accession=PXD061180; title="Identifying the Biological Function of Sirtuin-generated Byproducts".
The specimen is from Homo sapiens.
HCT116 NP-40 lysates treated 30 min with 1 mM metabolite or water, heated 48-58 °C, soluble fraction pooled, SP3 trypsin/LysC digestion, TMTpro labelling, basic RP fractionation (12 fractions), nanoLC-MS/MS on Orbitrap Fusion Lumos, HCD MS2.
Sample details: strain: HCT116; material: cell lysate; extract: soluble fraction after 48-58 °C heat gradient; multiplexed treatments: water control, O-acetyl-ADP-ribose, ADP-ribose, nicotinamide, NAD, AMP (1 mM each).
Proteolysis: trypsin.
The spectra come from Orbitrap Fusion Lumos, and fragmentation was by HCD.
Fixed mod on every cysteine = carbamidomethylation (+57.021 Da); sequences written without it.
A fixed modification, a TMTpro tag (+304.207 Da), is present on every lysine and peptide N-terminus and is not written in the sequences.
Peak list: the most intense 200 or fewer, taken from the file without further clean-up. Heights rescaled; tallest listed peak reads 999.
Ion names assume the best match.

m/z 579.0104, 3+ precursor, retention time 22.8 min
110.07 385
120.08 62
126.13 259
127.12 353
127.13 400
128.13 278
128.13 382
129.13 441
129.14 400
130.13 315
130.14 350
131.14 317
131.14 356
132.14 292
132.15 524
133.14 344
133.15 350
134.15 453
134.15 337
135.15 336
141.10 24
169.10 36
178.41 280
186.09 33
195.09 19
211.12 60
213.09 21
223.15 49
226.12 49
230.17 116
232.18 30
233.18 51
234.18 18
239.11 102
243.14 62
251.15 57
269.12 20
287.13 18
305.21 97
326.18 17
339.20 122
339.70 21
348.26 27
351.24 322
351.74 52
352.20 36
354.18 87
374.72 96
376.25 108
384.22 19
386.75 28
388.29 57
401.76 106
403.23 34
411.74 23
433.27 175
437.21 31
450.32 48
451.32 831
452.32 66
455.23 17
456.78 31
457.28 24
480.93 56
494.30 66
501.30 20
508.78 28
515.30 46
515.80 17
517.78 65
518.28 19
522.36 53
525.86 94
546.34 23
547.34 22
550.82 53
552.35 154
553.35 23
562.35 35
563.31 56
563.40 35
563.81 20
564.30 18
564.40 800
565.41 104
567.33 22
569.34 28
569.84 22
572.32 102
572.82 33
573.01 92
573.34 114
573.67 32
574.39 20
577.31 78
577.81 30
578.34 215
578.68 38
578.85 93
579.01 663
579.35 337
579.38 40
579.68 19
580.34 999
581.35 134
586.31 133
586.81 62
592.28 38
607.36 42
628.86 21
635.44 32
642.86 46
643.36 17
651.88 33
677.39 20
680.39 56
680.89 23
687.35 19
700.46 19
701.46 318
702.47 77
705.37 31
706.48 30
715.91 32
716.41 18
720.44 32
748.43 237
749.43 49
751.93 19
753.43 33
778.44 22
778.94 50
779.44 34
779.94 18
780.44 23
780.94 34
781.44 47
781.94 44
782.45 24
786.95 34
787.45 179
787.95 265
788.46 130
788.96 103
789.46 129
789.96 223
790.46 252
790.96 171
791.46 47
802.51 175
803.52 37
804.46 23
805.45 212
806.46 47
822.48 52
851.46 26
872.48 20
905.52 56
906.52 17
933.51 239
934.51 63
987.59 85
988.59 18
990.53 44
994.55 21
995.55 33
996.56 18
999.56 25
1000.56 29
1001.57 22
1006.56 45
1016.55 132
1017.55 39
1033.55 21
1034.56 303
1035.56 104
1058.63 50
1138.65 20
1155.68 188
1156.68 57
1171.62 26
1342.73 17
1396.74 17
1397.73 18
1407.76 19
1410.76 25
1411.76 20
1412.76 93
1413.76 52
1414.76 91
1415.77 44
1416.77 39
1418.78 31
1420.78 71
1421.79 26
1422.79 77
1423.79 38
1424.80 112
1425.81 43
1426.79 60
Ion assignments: 451.32 [y1]; 564.40 [y2]; 701.46 [y3]; 351.24 [y3++]; 802.51 [y4]; 401.76 [y4++]; 987.59 [y6]; 494.30 [y6++]; 1058.63 [y7]; 1155.68 [y8]; 651.88 [y9++]; 680.39 [y10++]; 376.25 [b1]; 433.27 [b2]; 677.39 [b4]; 748.43 [b5]; 805.45 [b6]; 933.51 [b7]; 1034.56 [b8]; 1171.62 [b9]; 586.31 [b9++]; 642.86 [b10++]; 456.78 [y5-H2O++]; 457.28 [y5-NH3++]; 1138.65 [y8-NH3]; 569.34 [y8-H2O++]; 1342.73 [y10-NH3]; 1016.55 [b8-H2O]; 577.31 [b9-H2O++]; 348.26 [a1]; 552.35 [a3]; 720.44 [a5]; 905.52 [a7]; 1006.56 [a8]; 573.01 [p-H2O+++]; 573.34 [p-NH3+++]; 579.01 [p+++]; 141.10 [internal PA-CO]; 169.10 [internal PA]; 186.09 [internal GQ]; 211.12 [internal TH-CO]; 223.15 [internal HL-CO]; 226.12 [internal PAG]; 239.11 [internal TH]; 251.15 [internal HL]; 269.12 [internal GQT-H2O]; 287.13 [internal GQT]; 352.20 [internal THL]; 354.18 [internal PAGQ]; 455.23 [internal PAGQT]; 592.28 [internal PAGQTH]; 110.07 [H immonium]; 120.08 [F immonium]; 305.21 [cleaved tag]; 126.13 [tag reporter]; 127.12 [tag reporter]; 127.13 [tag reporter]; 128.13 [tag reporter]; 128.13 [tag reporter]; 129.13 [tag reporter]; 129.14 [tag reporter]; 130.13 [tag reporter]; 130.14 [tag reporter]; 131.14 [tag reporter]; 131.14 [tag reporter]; 132.14 [tag reporter]; 132.15 [tag reporter]; 133.14 [tag reporter]; 133.15 [tag reporter]; 134.15 [tag reporter]; 134.15 [tag reporter]; 135.15 [tag reporter]; 351.74 [y3++ 13C]; 452.32 [y1 13C]; 553.35 [a3 13C]; 565.41 [y2 13C]; 569.84 [y8-H2O++ 13C]; 573.67 [p-NH3+++ 13C]; 577.81 [b9-H2O++ 13C]; 579.35 [p+++ 13C]; 579.68 [p+++ 13C2]; 586.81 [b9++ 13C]; 643.36 [b10++ 13C]; 680.89 [y10++ 13C]; 702.47 [y3 13C]; 749.43 [b5 13C]; 803.52 [y4 13C]; 806.46 [b6 13C]; 906.52 [a7 13C]; 934.51 [b7 13C]; 988.59 [y6 13C]; 1017.55 [b8-H2O 13C]; 1035.56 [b8 13C]; 1156.68 [y8 13C]
Best hit: AGFPAGQTHLK
Reliability: confident, 99%
Modified residues: only the fixed ones; Intensity explained: 69%; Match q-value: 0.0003; Organism: Homo sapiens; Measured neutral mass: 1734.009 Da; Peptide ends: one end was not made by the enzyme